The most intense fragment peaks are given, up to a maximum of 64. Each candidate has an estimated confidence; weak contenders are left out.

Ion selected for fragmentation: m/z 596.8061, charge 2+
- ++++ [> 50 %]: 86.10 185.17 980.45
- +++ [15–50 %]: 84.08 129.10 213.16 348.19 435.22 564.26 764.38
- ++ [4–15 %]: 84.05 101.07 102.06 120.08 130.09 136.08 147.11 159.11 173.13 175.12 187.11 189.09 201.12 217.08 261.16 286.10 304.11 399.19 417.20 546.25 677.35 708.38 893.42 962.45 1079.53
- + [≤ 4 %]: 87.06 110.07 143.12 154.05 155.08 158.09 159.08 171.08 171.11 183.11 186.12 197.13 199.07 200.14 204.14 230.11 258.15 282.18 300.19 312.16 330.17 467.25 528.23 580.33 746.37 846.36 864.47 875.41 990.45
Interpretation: LVSESLESSGGK
How sure: 99%
Mods: none; Calculated mass: 1191.5983 Da; Mass error: -0.5 ppm; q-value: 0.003; Order not fixed by the main ion series: none
Explained peaks:
- y_1, 147.11
- y_2, 204.14
- y_3, 261.16
- y_4, 348.19
- y_5, 435.22
- y_6, 564.26
- y_7, 677.35
- y_8, 764.38
- y_9, 893.42
- y_10, 980.45
- y_11, 1079.53
- b_2, 213.16
- b_3, 300.19
- y_1-H2O, 129.10
- y_1-NH3, 130.09
- y_2-H2O, 186.12
- y_2-NH3, 187.11
- y_6-H2O, 546.25
- y_7-H2O++, 330.17
- y_8-H2O, 746.37
- y_9-H2O, 875.41
- y_10-H2O, 962.45
- b_3-H2O, 282.18
- a_2, 185.17
- SL-CO internal, 173.13
- SL-H2O internal, 183.11
- SE-CO internal, 189.09
- SE-H2O internal, 199.07
- SL internal, 201.12
- SE internal, 217.08
- SES-H2O internal, 286.10
- SES internal, 304.11
- imm. E-H2O, 84.05
- imm. K-NH3, 84.08
- imm. L/I, 86.10
- imm. E, 102.06

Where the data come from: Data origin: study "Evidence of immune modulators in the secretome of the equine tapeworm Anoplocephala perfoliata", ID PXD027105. Sample conditions: organism: Anoplocephala perfoliata; material: excretory-secretory products (culture supernatant of adult worms); medium: supplemented DMEM; time: 5 h in vitro maintenance. Enzyme used for proteolysis: trypsin. The mass spectrometer was Q Exactive HF.